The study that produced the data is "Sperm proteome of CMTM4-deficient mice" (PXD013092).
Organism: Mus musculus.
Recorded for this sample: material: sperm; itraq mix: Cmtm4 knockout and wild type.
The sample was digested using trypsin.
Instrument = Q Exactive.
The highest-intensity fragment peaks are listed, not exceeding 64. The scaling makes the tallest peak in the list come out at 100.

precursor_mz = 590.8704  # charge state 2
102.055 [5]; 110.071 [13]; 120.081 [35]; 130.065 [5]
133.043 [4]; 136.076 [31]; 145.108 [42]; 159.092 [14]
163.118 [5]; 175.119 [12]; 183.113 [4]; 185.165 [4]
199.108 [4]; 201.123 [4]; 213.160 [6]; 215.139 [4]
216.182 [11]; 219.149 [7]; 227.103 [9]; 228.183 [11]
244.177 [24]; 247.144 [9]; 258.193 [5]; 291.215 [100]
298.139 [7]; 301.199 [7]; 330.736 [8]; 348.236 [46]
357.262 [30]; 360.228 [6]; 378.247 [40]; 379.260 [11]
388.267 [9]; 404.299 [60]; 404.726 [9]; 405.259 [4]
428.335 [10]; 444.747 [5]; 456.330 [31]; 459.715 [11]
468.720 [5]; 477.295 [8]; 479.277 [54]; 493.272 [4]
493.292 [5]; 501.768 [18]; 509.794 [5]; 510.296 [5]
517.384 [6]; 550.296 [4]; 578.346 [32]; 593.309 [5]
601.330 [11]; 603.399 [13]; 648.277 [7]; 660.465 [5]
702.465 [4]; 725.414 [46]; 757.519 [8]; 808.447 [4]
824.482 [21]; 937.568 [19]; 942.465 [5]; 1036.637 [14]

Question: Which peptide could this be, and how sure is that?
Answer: (itraq4)-VLVFVMGK(itraq4) (prob. 0.99)

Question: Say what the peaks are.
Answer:
- 291.22: y1+
- 348.24: y2+
- 479.28: y3+
- 578.35: y4+
- 725.41: y5+
- 824.48: y6+
- 937.57: y7+
- 244.18: b1+
- 357.26: b2+
- 456.33: b3+
- 603.40: b4+
- 702.47: b5+
- 216.18: a1+
- 428.34: a3+
- 185.17: int(LV-CO)
- 213.16: int(LV)
- 219.15: int(VF-CO)
- 247.14: int(VF)
- 360.23: int(LVF)
- 120.08: imm(F)
- 145.11: cleaved tag